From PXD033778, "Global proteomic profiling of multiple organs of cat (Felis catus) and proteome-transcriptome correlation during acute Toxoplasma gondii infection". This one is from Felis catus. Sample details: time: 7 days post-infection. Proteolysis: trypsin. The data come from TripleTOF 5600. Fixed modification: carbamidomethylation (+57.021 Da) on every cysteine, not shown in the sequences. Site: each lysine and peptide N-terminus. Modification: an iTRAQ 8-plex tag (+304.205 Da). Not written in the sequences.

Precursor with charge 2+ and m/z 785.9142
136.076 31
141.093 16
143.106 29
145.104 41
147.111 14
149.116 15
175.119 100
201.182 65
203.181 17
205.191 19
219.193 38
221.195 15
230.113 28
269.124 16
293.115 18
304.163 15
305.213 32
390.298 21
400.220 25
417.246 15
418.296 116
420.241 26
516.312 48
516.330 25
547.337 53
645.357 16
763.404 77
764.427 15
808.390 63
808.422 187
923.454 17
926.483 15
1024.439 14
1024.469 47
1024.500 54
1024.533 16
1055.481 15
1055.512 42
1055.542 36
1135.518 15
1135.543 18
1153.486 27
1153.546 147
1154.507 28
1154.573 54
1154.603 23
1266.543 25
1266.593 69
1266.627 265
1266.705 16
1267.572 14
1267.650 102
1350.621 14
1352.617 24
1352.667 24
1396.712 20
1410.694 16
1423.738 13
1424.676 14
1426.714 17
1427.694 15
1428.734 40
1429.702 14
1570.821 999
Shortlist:
#1 LETDYEVLER [99%]
Modifications: only the fixed ones; Calculated monoisotopic mass: 1569.8193 Da; Mass error: -3.5 ppm; Bonds covered: 9 of 9; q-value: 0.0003; Observed mass: 1569.814 Da
Peak identities: imm Y 136.076, y1 175.119, y2 304.163, intact tag 305.213, a1 390.298, y3-NH3 400.220, y3 417.246, b1 418.296, y4 516.312, b2 547.337, y5 645.357, b4 763.404, y6 808.422, y7 923.454, b5 926.483, y8 1024.500, b6 1055.512, y9-H2O 1135.518, y9 1153.546, b7 1154.603, b8 1267.650, b9 1396.712, p 1570.821